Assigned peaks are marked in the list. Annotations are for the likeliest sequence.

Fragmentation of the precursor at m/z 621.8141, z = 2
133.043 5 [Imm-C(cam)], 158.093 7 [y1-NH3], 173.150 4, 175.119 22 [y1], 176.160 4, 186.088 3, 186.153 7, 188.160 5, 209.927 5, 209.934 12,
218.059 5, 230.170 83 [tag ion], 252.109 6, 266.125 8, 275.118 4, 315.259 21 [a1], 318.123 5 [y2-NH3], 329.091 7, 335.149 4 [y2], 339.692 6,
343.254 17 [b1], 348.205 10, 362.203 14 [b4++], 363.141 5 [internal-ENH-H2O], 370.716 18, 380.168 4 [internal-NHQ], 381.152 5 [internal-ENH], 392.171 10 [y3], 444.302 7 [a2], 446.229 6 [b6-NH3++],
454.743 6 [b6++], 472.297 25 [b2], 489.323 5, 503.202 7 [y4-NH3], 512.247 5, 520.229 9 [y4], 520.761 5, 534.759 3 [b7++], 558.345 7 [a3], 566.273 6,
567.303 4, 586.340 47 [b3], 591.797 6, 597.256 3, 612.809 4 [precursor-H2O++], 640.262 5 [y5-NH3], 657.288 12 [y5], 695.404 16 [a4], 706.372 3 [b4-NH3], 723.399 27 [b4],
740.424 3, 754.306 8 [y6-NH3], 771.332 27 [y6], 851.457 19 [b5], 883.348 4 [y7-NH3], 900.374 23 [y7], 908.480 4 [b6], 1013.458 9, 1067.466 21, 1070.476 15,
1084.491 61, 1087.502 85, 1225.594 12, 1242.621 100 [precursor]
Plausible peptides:
1) (tmt)-IENHQGC(cam)R 0.99
Chemical formula: C47[13C]4H84N17[15N]O16S
Theoretical neutral mass: 1241.6138 Da
Mass error: -0.1 ppm
Backbone bonds with an ion: 7 of 7
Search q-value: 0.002
Stretches of unproven order: none

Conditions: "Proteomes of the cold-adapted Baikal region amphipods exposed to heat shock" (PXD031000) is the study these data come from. The digesting enzyme was trypsin. The instrument in this experiment was Q Exactive. The peak lists were processed by MaxQuant, which moves fragments of known charge to their 1+ m/z.